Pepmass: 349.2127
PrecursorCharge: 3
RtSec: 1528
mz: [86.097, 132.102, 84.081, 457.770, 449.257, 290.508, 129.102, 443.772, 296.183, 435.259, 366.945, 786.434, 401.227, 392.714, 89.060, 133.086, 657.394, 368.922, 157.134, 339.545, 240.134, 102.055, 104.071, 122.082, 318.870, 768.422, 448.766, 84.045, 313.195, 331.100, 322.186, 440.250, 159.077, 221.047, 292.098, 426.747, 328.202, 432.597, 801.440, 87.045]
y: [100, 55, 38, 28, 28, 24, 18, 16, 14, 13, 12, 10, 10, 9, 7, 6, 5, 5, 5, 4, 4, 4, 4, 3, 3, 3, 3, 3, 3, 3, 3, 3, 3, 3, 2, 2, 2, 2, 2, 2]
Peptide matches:
#1 KEKSKEALL: about even, 60%
#2 KKEDKTALI: less likely, 25%
Another sequence also explains some of the peaks.
Measured neutral mass: 1044.616 Da
Peak labels, taking the likeliest candidate:
84.045: E-H2O immonium
84.081: K-NH3 immonium
86.097: L/I immonium
102.055: E immonium
132.102: y1
240.134: b2-H2O
322.186: y6-NH3++
392.714: b7-NH3++
401.227: b7++
448.766: b8-H2O++
449.257: b8-NH3++
457.770: b8++
801.440: b7

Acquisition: The sample originates from Homo sapiens. Protease: none. The fragmentation method was HCD, and the measurements were made on Q Exactive.